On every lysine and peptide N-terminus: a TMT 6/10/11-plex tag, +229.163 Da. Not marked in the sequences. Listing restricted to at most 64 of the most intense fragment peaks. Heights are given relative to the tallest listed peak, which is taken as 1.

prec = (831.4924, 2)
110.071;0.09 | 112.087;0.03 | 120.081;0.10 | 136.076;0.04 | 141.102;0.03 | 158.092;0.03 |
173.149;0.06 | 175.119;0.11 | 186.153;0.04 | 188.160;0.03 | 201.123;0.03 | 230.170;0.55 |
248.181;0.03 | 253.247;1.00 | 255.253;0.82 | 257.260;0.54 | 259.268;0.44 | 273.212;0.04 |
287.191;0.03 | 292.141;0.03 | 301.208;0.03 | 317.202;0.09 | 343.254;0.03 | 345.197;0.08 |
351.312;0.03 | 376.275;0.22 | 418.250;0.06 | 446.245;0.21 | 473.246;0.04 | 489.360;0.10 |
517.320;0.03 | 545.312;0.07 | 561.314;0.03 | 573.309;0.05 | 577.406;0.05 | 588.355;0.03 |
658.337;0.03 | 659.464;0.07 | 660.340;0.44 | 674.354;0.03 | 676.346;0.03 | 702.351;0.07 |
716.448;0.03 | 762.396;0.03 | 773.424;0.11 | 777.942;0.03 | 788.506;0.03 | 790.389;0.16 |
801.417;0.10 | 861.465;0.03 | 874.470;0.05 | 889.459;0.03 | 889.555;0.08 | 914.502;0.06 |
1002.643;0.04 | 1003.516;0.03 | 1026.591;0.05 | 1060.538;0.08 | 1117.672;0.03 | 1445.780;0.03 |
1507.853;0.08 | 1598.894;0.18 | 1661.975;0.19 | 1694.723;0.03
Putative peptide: SEVDITEGLLK
Match probability: 99%
Modifications: only the fixed ones
Calculated mass: 1660.9653 Da
Precursor error: +3.0 ppm
Protein match: 60S ribosomal export protein NMD3 (KIW84_053505, A0A9D5AGB4)
Location: 40-50
Taxon: Pisum sativum
Precursor neutral mass: 1660.970 Da
Peaks accounted for: intact tag = 230.170, b1 = 317.202, y1 = 376.275, a2 = 418.250, b2 = 446.245, y2 = 489.360, a3 = 517.320, b3 = 545.312, y4 = 659.464, b4 = 660.340, b5 = 773.424, y5 = 788.506, b6 = 874.470, y6 = 889.555, y7 = 1002.643, b7 = 1003.516, b8 = 1060.538, y8 = 1117.672, precursor = 1661.975

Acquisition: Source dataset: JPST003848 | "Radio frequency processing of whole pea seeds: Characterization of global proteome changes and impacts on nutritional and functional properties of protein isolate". The sample comes from Lathyrus oleraceus subsp. oleraceus. Digest: trypsin. Instrument of acquisition: Q Exactive.